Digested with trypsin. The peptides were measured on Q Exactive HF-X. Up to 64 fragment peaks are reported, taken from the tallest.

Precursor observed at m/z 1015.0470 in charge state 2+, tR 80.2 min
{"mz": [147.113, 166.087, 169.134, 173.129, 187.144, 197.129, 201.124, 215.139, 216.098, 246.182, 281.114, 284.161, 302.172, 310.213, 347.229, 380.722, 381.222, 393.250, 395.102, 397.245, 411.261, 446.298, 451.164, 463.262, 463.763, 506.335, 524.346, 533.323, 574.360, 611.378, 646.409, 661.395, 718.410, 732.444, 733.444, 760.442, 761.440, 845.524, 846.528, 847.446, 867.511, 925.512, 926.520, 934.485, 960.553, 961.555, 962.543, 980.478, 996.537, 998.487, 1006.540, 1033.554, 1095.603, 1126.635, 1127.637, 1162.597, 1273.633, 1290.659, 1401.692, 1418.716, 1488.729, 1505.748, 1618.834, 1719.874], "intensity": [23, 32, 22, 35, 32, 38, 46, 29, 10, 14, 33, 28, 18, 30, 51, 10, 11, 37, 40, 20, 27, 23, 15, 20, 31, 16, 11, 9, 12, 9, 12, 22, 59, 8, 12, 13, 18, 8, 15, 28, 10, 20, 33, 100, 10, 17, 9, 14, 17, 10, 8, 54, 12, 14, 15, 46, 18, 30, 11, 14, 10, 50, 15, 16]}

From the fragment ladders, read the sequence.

Precursor: m/z 1015.0470; charge: 2+; neutral mass: 2028.079 Da.

Stepping through the y ions from the C-terminus, beginning from water plus a proton (19.018):
y1 147.113: +128.095 = K
y2 246.182: +99.069 = V
y3 347.229: +101.047 = T
y4 446.298: +99.069 = V
y5 574.360: +128.062 = Q
y6 661.395: +87.035 = S
y7 718.410: +57.015 = G
y8 847.446: +129.036 = E
y9 934.485: +87.039 = S
y10 1033.554: +99.069 = V
y11 1162.597: +129.043 = E
y12 1290.659: +128.062 = Q
y13 1418.716: +128.057 = Q
y14 1505.748: +87.032 = S
y15 1618.834: +113.086 = L/I
y16 1719.874: +101.040 = T
Intact peptide (MH+) less the final y ion: 309.21 = a gap, left open

In the b series, reading runs from the N-terminus and begins at a proton (1.007):
b2 197.129: +196.122 = a gap (could be P + V, in either order)
b3 310.213: +113.084 = L/I
b4 411.261: +101.048 = T
b5 524.346: +113.085 = L/I
b6 611.378: +87.032 = S
b(n) 996.537: +385.159 = a gap, left open
b(n) 1095.603: +99.066 = V

That gives <gap 196.122>LTLSQQEVSEGSQVTVK; these steps do not settle the rest. L stands for leucine or isoleucine, which have the same mass.

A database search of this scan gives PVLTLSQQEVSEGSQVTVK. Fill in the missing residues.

196.122 Da is PV, whose residues add up to 196.121.
Its calculated mass is 2028.074 Da, and the precursor gives 2028.079.

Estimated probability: 99%
Fragment assignments: 147.113 y1 +K; 246.182 y2 +V; 347.229 y3 +T; 446.298 y4 +V; 574.360 y5 +Q; 661.395 y6 +S; 718.410 y7 +G; 847.446 y8 +E; 934.485 y9 +S; 1033.554 y10 +V; 1162.597 y11 +E; 1290.659 y12 +Q; 1418.716 y13 +Q; 1505.748 y14 +S; 1618.834 y15 +L; 1719.874 y16 +T; 197.129 b2 +PV; 310.213 b3 +L; 411.261 b4 +T; 524.346 b5 +L; 611.378 b6 +S; 996.537 b9 +QQE; 1095.603 b10 +V; 1273.633 y12-NH3; 1401.692 y13-NH3; 1488.729 y14-NH3; 393.250 b4-H2O; 506.335 b5-H2O; 169.134 a2; 1006.540 prec-NH3^2; 173.129 int(LS-CO); 187.144 int(LT-CO); 201.124 int(LS); 215.139 int(LT); 216.098 int(SQ); 284.161 int(TLS-H2O); 302.172 int(TLS)